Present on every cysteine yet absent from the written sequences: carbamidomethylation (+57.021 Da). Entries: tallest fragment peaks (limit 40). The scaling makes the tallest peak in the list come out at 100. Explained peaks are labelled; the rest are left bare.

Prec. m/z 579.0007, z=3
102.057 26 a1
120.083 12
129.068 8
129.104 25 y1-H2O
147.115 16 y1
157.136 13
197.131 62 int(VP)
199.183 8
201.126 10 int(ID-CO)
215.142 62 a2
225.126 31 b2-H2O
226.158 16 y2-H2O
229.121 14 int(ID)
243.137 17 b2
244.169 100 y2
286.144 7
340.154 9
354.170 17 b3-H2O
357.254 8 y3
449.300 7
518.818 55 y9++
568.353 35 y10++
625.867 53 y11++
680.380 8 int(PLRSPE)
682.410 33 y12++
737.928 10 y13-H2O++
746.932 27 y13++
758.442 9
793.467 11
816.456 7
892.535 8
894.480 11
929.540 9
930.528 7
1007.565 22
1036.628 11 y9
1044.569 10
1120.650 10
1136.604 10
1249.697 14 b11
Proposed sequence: ELEIDVPLRSPEIPK, 0.99
PTMs: none
Share of listed intensity explained: 79%
Bonds covered: 9 of 14
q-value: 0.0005
Protein match: Cell division protein FtsL (ftsL, A0AAW9JUA3)
Order not fixed by the main ion series: E1-L2, P7-P11

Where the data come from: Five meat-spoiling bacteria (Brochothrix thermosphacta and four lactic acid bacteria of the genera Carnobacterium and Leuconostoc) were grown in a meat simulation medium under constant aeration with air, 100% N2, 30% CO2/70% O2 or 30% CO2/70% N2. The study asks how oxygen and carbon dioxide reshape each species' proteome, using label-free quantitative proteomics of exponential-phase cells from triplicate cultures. Sample details: material: bacterial cells; medium: meat simulation medium; time: exponential growth phase. The peptides result from digestion with trypsin. Measured on Q Exactive HF-X (HCD).